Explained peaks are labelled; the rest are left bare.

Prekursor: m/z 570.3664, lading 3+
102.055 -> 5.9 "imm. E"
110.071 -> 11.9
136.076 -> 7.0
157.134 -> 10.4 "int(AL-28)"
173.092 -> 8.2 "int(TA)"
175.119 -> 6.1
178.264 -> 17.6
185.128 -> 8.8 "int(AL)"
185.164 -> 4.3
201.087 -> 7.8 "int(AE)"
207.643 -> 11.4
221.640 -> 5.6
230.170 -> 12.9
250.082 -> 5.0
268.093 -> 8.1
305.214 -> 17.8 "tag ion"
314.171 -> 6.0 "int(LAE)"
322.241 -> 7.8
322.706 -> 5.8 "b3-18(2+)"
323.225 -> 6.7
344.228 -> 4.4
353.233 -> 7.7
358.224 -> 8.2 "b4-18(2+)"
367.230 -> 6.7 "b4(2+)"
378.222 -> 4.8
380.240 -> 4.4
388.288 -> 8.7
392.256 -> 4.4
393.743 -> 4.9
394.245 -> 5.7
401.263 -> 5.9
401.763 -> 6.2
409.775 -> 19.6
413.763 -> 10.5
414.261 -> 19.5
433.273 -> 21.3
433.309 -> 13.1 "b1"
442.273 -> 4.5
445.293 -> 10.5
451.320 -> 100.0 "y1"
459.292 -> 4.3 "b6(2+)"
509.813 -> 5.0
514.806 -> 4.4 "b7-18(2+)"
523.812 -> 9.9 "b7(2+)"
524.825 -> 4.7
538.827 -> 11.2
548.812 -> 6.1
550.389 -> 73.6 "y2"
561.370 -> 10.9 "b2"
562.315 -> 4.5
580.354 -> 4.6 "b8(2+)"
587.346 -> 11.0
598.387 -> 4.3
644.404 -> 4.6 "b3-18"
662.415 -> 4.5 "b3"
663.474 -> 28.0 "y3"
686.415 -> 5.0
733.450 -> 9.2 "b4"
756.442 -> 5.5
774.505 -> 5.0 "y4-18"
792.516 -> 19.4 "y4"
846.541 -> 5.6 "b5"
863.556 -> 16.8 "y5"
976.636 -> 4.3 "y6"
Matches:
- [TMTpro]-KQTALAELVK[TMTpro], tentative
- K[TMTpro]QTALAELVK[TMTpro], tentative
The peaks do not settle the modification site.
From protein: Albumin (Alb, P07724) | Protein's organism: Mus musculus | Measured neutral mass: 1708.077 Da

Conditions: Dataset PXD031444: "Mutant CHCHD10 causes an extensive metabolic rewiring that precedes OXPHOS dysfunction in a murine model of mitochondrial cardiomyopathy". This one is from Mus musculus. The sample: material: heart. The digestion used trypsin. Fragment spectra were generated by HCD and measured on Orbitrap Fusion Lumos.